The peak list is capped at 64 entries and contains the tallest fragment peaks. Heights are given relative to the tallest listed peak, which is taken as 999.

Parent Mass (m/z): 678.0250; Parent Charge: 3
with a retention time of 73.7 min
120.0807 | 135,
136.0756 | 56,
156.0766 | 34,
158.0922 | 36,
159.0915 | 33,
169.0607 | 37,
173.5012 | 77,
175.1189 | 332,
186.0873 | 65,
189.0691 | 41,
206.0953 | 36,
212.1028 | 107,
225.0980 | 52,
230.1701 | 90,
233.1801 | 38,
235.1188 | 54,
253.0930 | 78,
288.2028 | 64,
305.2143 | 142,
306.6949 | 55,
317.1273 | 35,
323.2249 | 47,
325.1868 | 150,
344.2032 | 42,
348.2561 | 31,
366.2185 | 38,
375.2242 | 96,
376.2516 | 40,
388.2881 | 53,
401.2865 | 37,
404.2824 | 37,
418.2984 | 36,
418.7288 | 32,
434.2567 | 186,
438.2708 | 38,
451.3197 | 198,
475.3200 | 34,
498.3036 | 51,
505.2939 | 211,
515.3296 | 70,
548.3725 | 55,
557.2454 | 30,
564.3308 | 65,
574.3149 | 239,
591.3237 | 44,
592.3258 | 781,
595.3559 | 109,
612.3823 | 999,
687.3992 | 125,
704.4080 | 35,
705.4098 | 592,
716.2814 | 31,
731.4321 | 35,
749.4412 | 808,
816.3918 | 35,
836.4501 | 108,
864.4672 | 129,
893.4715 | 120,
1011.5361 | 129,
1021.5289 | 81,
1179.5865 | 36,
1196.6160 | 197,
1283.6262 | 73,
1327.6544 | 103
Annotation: 175.1189 is y1 +R, 288.2028 is y2 +I, 401.2865 is y3 +I, 515.3296 is y4 +N, 612.3823 is y5 +P, 306.6949 is y5²⁺, 749.4412 is y6 +H, 375.2242 is y6²⁺, 864.4672 is y7 +D, 1011.5361 is y8 +F, 1196.6160 is y10 +GQ, 1327.6544 is y11 +M, 434.2567 is b1 +[+304.2071]-E, 505.2939 is b2 +A, 592.3258 is b3 +S, 705.4098 is b4 +I, 836.4501 is b5 +M, 893.4715 is b6 +G, 1021.5289 is b7 +Q, 1283.6262 is b9 +FD, 816.3918 is b12²⁺ +HPN, 158.0922 is y1-NH3, 498.3036 is y4-NH3, 595.3559 is y5-NH3, 1179.5865 is y10-NH3, 574.3149 is b3-H2O, 687.3992 is b4-H2O, 564.3308 is a3, 186.0873 is int(GQ), 189.0691 is int(MG), 212.1028 is int(PN), 225.0980 is int(DH-CO), 235.1188 is int(HP), 253.0930 is int(DH), 317.1273 is int(MGQ), 325.1868 is int(PNI), 438.2708 is int(PNII), 120.0807 is F immonium, 305.2143 is intact tag
Top candidate: [+304.2071]-EASIMGQFDHPNIIR, probability 99%
Modifications: a TMTpro tag on the N-terminus; Monoisotopic mass: 2031.0532 Da; Explained intensity: 85%; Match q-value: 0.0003; Measured neutral mass: 2031.053 Da; Residues whose order the peaks leave open: none

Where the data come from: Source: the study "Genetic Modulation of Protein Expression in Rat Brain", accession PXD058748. The sample under study is from Rattus norvegicus. Sample conditions: material: whole brain. Proteolytic enzyme: trypsin. Instrument and fragmentation method: Orbitrap Fusion, HCD.